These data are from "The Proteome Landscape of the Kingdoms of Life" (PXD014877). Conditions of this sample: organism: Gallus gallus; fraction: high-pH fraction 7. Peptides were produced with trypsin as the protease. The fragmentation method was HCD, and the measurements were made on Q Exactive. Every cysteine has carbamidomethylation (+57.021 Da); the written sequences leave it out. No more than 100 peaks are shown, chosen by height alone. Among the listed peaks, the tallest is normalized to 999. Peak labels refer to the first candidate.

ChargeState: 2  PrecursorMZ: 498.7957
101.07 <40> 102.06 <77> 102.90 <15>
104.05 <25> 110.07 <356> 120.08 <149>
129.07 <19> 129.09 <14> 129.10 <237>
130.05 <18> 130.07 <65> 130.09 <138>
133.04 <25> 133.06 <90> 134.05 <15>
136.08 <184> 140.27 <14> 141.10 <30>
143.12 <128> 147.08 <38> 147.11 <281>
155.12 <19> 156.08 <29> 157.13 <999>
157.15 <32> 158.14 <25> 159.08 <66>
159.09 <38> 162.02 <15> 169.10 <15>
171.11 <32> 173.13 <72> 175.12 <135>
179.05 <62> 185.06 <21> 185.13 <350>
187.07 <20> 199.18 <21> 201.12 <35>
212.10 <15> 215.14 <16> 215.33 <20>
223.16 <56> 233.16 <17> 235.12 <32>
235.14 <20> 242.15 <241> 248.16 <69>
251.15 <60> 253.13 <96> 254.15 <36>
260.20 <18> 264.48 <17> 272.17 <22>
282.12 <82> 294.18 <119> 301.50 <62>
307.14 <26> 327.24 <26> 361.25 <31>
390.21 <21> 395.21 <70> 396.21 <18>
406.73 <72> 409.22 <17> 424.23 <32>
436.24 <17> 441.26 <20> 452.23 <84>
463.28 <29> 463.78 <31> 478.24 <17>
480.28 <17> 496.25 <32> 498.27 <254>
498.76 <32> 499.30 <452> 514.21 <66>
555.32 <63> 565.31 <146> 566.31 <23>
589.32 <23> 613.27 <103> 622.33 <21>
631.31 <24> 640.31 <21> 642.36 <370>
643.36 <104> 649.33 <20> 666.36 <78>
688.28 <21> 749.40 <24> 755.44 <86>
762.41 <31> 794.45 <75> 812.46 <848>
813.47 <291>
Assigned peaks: immonium H (110.07), y1-18 (129.10), y1-17 (130.09), int(LG-28) (143.12), y1 (147.11), a2 (157.13), a2 isotope (158.14), int(LG) (171.11), int(LS-28) (173.13), b2 (185.13), int(LS) (201.12), int(LT) (215.14), int(HL-28) (223.16), b3 (242.15), y2 (248.16), int(HL) (251.15), int(SGH) (282.12), y3 (361.25), int(LSGH) (395.21), int(LSGH) isotope (396.21), y8^2 (406.73), int(GHLT) (409.22), y9^2 (463.28), y9^2 isotope (463.78), y5 (555.32), y6 (642.36), y6 isotope (643.36), y7 (755.44), y8-18 (794.45), y8 (812.46), y8 isotope (813.47)
Ranking:
- ALGLSGHLTK [high]
Molecular formula: C44H77N13O13
Calculated monoisotopic mass: 995.5764 Da
Protein's organism: Gallus gallus
Termini: one end was not made by the enzyme